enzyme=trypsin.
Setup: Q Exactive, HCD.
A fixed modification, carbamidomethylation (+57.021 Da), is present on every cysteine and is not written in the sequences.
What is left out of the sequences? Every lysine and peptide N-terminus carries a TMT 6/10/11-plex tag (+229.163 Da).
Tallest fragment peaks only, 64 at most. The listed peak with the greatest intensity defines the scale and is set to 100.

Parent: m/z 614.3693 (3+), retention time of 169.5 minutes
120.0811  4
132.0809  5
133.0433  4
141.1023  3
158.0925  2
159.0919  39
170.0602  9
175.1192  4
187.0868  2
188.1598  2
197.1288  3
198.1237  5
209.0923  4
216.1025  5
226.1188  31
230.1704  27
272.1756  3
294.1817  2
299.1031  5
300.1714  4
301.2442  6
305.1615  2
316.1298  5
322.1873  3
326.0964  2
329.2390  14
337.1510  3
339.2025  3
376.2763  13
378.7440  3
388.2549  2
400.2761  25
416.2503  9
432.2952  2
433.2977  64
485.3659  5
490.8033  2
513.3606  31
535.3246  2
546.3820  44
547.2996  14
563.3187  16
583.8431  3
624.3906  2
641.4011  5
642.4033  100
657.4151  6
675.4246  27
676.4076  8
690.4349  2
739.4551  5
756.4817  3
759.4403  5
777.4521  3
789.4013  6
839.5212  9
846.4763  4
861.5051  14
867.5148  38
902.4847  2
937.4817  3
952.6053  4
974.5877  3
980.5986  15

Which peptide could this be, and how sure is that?
* VALEPQLWELGK, confident, 99%

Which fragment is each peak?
{"y1": 376.2763, "y2": 433.2977, "y3": 546.3820, "y4": 675.4246, "y5": 861.5051, "y6": 974.5877, "b1": 329.2390, "b2": 400.2761, "b3": 513.3606, "b4": 642.4033, "b5": 739.4551, "b6": 867.5148, "b7": 980.5986, "y4-H2O": 657.4151, "b4-H2O": 624.3906, "a1": 301.2442, "a3": 485.3659, "a6": 839.5212, "a7": 952.6053, "internal PQ-CO": 198.1237, "internal PQ": 226.1188, "internal LW-CO": 272.1756, "internal LW": 300.1714, "internal WE": 316.1298, "internal PQL": 339.2025, "imm(W)": 159.0919, "cleaved tag": 230.1704}
Further peaks fit a co-eluting peptide: WFLTCINQPQFR (3+, m/z 613.66): y1 175.1192, y2 322.1873, y4 547.2996, b2 563.3187, b3 676.4076, b4 777.4521, y6 789.4013, y7 902.4847, b5 937.4817